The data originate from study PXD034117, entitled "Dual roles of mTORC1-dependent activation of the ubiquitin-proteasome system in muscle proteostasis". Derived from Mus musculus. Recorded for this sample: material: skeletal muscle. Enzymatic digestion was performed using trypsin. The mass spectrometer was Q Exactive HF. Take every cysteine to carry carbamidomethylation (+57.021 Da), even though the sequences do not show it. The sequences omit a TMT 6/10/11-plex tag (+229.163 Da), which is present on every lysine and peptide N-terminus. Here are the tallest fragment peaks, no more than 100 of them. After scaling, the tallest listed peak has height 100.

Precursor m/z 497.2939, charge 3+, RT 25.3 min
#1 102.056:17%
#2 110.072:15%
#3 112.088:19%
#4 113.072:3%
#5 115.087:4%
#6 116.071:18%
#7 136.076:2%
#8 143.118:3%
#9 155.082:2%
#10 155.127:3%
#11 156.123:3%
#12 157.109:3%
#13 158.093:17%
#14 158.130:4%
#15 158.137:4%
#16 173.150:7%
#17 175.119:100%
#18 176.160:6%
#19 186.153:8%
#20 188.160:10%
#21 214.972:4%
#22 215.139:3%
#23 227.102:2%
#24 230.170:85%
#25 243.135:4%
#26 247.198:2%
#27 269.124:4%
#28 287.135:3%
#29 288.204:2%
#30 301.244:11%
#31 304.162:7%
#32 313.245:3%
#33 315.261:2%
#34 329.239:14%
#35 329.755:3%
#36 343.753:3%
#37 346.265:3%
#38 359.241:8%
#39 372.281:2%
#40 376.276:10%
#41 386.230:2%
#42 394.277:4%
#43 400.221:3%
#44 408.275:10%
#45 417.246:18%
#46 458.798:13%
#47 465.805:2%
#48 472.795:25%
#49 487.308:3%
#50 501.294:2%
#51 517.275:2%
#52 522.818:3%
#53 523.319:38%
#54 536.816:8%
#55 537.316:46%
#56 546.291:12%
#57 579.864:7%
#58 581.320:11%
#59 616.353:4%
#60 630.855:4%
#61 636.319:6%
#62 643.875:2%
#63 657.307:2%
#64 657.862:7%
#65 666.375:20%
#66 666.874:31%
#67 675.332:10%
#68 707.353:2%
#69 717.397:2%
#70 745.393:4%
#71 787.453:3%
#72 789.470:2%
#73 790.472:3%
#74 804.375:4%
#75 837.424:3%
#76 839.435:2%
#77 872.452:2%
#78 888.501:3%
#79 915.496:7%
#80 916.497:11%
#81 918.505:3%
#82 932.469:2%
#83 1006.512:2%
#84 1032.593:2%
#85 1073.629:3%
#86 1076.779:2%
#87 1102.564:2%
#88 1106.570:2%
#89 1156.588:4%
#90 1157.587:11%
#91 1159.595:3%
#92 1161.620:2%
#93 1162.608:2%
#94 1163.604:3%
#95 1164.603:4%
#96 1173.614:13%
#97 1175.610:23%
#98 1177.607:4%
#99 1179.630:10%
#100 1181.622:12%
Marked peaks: 175.119 = y1; 304.162 = y2; 417.246 = y3; 546.291 = y4; 675.332 = y5; 804.375 = y6; 581.320 = y7 2+; 329.239 = b1; 343.753 = b2 2+; 408.275 = b3 2+; 472.795 = b4 2+; 1073.629 = b5; 537.316 = b5 2+; 157.109 = y1-H2O; 158.093 = y1-NH3; 287.135 = y2-NH3; 400.221 = y3-NH3; 301.244 = a1; 616.353 = int. KEE; 745.393 = int. KEEE; 102.056 = imm. E; 112.088 = imm. R-NH3; 230.170 = cleaved tag
Possible identities:
1. VKEEEIER	confident, 99%
Molecular formula: C59[13C]8H114N14[15N]2O21
Monoisotopic mass: 1488.8554 Da
Intensity explained: 49%
Backbone bonds with an ion: 7 of 7
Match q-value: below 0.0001
Source protein: Homer protein homolog 1 (Homer1, Q9Z2Y3)
Position in protein: 274-281
Neutral mass: 1488.860 Da
Order taken from the database: none